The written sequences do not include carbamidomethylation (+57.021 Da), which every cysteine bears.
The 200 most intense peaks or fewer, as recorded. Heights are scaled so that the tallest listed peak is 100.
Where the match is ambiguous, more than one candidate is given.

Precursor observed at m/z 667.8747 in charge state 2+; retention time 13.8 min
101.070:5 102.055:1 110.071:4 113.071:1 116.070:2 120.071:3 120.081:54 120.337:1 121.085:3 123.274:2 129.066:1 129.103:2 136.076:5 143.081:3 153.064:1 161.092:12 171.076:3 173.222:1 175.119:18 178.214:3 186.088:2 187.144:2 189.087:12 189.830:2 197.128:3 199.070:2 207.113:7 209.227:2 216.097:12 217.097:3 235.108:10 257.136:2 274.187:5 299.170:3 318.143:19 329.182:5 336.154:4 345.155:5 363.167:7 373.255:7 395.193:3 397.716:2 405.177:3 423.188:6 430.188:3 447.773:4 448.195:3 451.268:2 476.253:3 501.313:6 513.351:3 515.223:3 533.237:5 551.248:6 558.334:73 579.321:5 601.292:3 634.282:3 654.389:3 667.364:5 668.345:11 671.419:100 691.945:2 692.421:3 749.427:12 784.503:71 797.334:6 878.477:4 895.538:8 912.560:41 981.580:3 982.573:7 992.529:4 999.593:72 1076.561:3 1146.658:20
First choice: TSFSQILGQVVR 99%
PTMs: none; Molecular formula: C59H99N17O18; Monoisotopic mass: 1333.7354 Da; Bonds covered: 10 of 11; Observed mass: 1333.735 Da; Stretches of unproven order: T1-S2
What each peak is:
| m/z | ion |
|---|---|
| 175.12 | y1 |
| 274.19 | y2 |
| 373.26 | y3 |
| 501.31 | y4 |
| 558.33 | y5 |
| 671.42 | y6 |
| 784.50 | y7 |
| 912.56 | y8 |
| 999.59 | y9 |
| 1146.66 | y10 |
| 189.09 | b2 |
| 336.15 | b3 |
| 423.19 | b4 |
| 551.25 | b5 |
| 654.39 | y6-NH3 |
| 895.54 | y8-NH3 |
| 981.58 | y9-H2O |
| 982.57 | y9-NH3 |
| 171.08 | b2-H2O |
| 318.14 | b3-H2O |
| 405.18 | b4-H2O |
| 533.24 | b5-H2O |
| 161.09 | a2 |
| 395.19 | a4 |
| 186.09 | int GQ |
| 207.11 | int SF-CO |
| 216.10 | int SQ |
| 217.10 | int SF-H2O |
| 235.11 | int SF |
| 299.17 | int LGQ |
| 329.18 | int SQI |
| 345.16 | int FSQ-H2O |
| 363.17 | int FSQ |
| 101.07 | Q immonium |
| 120.08 | F immonium |
| 121.09 | F immonium M+1 |

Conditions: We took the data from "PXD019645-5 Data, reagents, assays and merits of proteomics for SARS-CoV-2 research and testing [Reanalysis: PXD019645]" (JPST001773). Cell lysate digested and fractionated offline (about 48 fractions); fractions analysed by LC-MS/MS on an Orbitrap Fusion Lumos, processed with MaxQuant. Cleavage enzyme: trypsin. Spectra were acquired on Orbitrap Fusion Lumos.